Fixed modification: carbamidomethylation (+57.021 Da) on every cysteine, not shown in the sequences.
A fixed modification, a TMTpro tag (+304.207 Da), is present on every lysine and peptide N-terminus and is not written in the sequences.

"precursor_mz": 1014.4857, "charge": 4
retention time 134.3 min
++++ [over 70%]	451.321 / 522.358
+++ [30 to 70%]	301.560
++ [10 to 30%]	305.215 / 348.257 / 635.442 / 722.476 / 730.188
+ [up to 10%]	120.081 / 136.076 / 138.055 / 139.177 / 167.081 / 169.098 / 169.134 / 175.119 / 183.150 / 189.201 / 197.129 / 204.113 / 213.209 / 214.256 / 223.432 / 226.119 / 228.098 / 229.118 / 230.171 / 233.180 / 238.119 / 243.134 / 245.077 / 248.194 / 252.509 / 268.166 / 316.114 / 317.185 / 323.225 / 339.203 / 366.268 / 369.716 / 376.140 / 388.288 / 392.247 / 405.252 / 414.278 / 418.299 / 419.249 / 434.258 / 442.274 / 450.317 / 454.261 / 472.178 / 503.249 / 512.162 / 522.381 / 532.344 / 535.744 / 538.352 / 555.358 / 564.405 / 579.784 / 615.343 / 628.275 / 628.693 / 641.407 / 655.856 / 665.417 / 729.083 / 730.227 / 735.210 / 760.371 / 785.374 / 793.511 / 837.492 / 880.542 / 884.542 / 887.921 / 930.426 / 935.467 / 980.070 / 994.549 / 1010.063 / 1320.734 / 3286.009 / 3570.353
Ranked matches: unassigned

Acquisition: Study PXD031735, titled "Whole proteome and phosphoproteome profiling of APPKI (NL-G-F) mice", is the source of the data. Source organism: Mus musculus. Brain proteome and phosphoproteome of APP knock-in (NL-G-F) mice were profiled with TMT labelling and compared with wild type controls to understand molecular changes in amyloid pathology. Conditions of this sample: material: brain. Proteolysis: trypsin. Which instrument and fragmentation? Q Exactive HF and HCD.